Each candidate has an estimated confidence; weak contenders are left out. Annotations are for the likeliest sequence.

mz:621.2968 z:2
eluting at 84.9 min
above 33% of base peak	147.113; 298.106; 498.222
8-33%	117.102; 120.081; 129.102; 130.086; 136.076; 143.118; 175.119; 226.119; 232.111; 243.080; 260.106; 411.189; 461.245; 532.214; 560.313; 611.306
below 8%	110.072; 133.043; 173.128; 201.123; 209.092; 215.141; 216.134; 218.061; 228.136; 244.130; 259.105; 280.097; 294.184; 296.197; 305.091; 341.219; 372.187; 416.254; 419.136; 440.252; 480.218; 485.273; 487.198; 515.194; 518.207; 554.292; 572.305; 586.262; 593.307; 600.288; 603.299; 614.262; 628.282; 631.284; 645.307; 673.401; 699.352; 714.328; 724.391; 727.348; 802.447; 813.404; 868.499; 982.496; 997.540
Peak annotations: 129.102 (y(1)-H2O) | 130.086 (y(1)-NH3) | 133.043 (immonium C(cam)) | 147.113 (y(1)) | 173.128 (int LS-CO) | 201.123 (int LS) | 218.061 (int C[Carbamidomethyl]G) | 228.136 (int NL) | 232.111 (a(2)) | 259.105 (int GSN) | 260.106 (b(2)) | 280.097 (y(2)-H2O) | 298.106 (y(2)) | 305.091 (int C[Carbamidomethyl]GS) | 341.219 (int NLL) | 372.187 (int GSNL) | 411.189 (y(3)) | 419.136 (int C[Carbamidomethyl]GSN) | 498.222 (y(4)) | 518.207 (b(5)) | 611.306 (y(5)) | 614.262 (b(6)-NH3) | 631.284 (b(6)) | 724.391 (y(6)) | 727.348 (b(7)-NH3)
Peptide candidates:
  VC[Carbamidomethyl]GSNLLSIC[Trioxidation]K [probable]
Chemical formula: C49H88N14O19S2
Calculated monoisotopic mass: 1240.5792 Da
Mass error: -0.1 ppm
Bond coverage: 7 of 10
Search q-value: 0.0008
Neutral mass: 1240.579 Da
Order not fixed by the main ion series: V1-C2, G3-N5

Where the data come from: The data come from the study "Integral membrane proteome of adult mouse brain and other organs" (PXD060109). In terms of species, the sample is from Mus musculus. Conditions of this sample: genotype: wild type; material: forebrain; extract: integral membrane fraction (carbonate-extracted); time: adult. Enzyme: trypsin.